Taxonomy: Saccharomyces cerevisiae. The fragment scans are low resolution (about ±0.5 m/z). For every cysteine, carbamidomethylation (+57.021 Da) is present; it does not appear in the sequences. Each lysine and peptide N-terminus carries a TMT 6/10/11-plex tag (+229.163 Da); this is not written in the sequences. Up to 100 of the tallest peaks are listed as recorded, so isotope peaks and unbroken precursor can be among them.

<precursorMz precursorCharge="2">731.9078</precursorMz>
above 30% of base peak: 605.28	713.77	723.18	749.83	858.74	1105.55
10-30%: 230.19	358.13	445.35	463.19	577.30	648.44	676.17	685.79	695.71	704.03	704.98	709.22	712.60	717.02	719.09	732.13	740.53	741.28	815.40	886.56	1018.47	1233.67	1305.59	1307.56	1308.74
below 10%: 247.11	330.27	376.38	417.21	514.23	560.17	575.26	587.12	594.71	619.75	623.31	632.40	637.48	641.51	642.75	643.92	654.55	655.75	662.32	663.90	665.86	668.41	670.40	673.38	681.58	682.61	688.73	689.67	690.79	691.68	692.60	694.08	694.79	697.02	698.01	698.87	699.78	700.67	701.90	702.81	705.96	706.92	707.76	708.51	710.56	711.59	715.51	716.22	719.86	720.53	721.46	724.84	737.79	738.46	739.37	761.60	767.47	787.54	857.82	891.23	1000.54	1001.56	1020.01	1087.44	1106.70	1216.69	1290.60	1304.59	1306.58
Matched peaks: y1 +K (376.38); y2 +S (463.19); y4 +AN (648.44); y6 +PL (858.74); y7 +C (1018.47); y8 +S (1105.55); b1 +Q (358.13); b3 +SC (605.28); b5 +PL (815.40); b6 +A (886.56); b7 +N (1000.54); b3-18 (587.12); a1 (330.27); a2 (417.21); b2 or y2-18 (445.35); y3 or a3 (577.30); p-18(2+) (723.18); y8 M+1 (1106.70)
Best hit: QSCPLANSK
Confidence: 99%
Could also be: none in contention
Mods: only the fixed ones
Chemical formula: C56[13C]8H109N15[15N]2O19S
Precursor error: -0.3 ppm
From protein: Protein MAK16 (MAK16, P10962)
Protein positions: 41-49
Measured neutral mass: 1461.801 Da
Stretches of unproven order: P4-L5